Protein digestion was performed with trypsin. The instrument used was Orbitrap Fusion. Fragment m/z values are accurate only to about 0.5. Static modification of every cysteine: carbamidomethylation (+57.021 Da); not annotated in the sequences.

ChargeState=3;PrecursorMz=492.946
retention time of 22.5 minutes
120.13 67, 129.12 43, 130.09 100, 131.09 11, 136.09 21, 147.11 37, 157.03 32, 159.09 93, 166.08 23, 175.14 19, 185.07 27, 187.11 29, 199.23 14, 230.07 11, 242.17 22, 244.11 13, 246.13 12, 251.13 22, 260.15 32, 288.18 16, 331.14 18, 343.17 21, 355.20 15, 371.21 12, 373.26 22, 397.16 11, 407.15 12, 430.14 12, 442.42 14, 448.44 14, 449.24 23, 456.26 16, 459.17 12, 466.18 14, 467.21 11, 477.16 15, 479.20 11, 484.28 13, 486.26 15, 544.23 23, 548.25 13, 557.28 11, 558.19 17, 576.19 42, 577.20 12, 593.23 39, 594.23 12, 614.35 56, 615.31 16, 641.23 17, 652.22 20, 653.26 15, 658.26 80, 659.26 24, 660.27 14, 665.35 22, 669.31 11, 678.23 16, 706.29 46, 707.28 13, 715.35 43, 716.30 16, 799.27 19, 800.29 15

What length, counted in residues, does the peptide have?
The peptide is 13 residues long.

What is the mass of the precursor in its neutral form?
First m/z − 1.00728, then × 3: 1475.816 Da.

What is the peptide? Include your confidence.
KCSTVWTGALILK
Chance of being right: 99%

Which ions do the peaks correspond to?
147.11 → y1
260.15 → y2
373.26 → y3
486.26 → y4
557.28 → y5
614.35 → y6
715.35 → y7
477.16 → b4
576.19 → b5
129.12 → y1-H2O
242.17 → y2-H2O
355.20 → y3-H2O
459.17 → b4-H2O
558.19 → b5-H2O
548.25 → a5
159.09 → Imm-W
577.20 → b5 isotope
615.31 → y6 isotope
716.30 → y7 isotope

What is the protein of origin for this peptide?
RNA-binding protein spenito (nito, Q7KMJ6, Drosophila melanogaster), residues 630 to 642.

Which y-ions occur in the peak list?
y1, y2, y3, y4, y5, y6 and y7.